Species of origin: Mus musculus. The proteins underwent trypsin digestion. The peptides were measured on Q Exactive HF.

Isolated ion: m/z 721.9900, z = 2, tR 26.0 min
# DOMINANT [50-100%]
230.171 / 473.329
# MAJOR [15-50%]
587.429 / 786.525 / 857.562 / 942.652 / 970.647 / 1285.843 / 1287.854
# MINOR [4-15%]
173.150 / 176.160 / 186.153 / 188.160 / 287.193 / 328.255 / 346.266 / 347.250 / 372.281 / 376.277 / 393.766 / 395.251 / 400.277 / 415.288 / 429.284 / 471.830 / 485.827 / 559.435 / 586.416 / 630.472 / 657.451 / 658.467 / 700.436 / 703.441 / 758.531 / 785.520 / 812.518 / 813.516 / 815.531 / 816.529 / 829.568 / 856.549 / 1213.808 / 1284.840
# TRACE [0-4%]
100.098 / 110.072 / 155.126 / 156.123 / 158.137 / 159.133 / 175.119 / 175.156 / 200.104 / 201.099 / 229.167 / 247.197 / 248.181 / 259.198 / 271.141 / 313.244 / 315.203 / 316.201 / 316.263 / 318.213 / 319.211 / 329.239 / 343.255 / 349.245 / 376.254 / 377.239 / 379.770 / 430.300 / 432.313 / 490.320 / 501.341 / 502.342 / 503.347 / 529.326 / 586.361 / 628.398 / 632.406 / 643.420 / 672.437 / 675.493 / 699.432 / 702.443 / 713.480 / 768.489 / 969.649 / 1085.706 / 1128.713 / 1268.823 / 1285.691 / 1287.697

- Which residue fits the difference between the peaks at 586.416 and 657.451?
  The gap is 71.035, which matches alanine (A), residue mass 71.037.

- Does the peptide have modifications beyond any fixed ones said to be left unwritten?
  Yes, the peptide has a TMT 6/10/11-plex tag on the N-terminus, a TMT 6/10/11-plex tag on K1 and a TMT 6/10/11-plex tag on K7.

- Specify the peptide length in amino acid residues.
  The peptide has 7 residues.

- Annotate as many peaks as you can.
  tag ion (230.171), y2 (473.329), b4 (857.562), b5 (970.647), b3 (786.525), b1 (587.429), a5 (942.652), a4 (829.568), b2 (658.467), y1 (376.277), y6 (856.549), a1 (559.435), y3 (586.416), b4 2+ (429.284), y4 (657.451), a3 (758.531), a2 (630.472), b5 2+ (485.827), internal-AQA (271.141), internal-AQ (200.104), y5-NH3 (768.489), p-NH3 2+ (713.480)

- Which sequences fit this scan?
  1. [TMT6plex]-K[TMT6plex]AQALPK[TMT6plex] (confidence 0.99)

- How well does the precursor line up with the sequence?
  Calculated m/z: 721.9867; error: +4.5 ppm.

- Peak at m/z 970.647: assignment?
  Peak m/z 970.647 -> b5: the first 5 residues (KAQAL), charge 1+.

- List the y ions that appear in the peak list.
  y1, y2, y3, y4 and y6.

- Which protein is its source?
  Adenosine kinase (Adk, P55264), residues 263 to 269.